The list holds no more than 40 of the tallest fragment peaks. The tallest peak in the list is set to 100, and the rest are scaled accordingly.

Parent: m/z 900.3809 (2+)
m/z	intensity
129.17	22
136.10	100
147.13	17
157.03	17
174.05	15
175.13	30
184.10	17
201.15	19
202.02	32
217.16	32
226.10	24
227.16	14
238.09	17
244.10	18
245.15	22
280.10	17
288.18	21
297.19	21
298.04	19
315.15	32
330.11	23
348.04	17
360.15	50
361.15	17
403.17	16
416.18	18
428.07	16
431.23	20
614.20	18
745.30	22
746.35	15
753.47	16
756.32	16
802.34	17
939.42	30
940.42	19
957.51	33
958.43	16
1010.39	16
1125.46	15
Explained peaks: none made
Candidate sequences: no reliable match
Neutral mass: 1798.747 Da

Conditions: The biological material was derived from Mus musculus. The mass spectrometer used for acquisition was Orbitrap Fusion Lumos. Fragment tolerance: 0.5 m/z.